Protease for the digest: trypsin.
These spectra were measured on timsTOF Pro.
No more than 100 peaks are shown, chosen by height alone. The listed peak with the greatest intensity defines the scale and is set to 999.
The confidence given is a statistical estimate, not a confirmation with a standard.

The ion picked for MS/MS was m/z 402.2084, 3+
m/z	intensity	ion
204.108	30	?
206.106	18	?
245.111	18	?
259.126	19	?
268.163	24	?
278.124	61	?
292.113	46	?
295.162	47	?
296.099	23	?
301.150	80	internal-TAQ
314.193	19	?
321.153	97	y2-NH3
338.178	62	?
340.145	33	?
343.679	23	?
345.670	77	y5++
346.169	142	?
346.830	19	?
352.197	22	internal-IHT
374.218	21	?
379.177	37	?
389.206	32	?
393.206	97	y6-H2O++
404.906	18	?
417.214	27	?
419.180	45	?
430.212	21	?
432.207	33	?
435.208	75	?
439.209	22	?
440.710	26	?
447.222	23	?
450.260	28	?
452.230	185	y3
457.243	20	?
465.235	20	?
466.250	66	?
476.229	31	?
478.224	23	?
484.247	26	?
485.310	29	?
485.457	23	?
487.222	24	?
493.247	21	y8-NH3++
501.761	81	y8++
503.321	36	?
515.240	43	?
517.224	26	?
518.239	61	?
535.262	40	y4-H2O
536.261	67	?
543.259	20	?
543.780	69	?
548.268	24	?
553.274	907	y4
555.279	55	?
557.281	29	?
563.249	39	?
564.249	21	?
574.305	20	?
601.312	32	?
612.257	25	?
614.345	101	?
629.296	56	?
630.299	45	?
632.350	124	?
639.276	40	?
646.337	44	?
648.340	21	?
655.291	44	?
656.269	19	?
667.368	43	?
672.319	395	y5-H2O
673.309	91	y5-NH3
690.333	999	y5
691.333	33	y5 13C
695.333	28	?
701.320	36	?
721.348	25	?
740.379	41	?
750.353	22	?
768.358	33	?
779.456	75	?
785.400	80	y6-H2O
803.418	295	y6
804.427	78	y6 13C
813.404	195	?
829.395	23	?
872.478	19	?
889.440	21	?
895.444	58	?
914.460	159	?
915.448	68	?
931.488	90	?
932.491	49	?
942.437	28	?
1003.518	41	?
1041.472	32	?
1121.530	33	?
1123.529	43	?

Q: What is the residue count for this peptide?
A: Number of residues: 10.

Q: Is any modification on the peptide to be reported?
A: No reportable modification.

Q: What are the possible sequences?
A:
1) TTAQIHTNYR	99%

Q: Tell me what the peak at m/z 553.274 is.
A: The ion y4 gives the peak at m/z 553.274; it corresponds to the last 4 residues (TNYR), charge 1+.

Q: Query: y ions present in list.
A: y3, y4, y5, y6 and y8.

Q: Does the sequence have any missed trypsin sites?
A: Missed cleavages: none.